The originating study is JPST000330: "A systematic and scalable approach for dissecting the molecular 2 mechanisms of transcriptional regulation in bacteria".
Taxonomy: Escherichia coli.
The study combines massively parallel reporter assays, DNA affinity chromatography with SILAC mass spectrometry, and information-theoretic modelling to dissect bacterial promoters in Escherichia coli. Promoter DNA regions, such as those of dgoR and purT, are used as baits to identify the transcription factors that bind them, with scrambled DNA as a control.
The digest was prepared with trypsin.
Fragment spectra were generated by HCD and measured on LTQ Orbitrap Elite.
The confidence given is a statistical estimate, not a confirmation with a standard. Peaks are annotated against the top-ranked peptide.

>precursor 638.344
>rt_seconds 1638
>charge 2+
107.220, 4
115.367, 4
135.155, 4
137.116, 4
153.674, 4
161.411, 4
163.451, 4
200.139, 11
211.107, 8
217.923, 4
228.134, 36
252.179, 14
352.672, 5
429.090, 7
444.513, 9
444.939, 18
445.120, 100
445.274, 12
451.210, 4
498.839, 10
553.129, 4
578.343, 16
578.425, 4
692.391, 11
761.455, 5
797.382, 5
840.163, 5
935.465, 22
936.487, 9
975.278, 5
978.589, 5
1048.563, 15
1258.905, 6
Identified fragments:
252.18,y2 +PK[+8.0142]
578.34,y6
692.39,y7 +N
935.47,y9 +DQ
1048.56,y10 +I
228.13,b2 +LN
137.12,y1-H2O
211.11,b2-NH3
200.14,a2
Shortlist:
#1 LNIDQNPGTAPK[+8.0142] [90%]
Modified residues: a heavy SILAC label on K12 | Chemical formula: C48[13C]6H90N14[15N]2O19 | Theoretical neutral mass: 1274.6710 Da | Explained intensity: 36% | Bond coverage: 5 of 11 | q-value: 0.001 | From protein: Thioredoxin 1 (trxA, P0AA27) | Order taken from the database: L1-N2, D4-Q5, P7-A10, P11-K12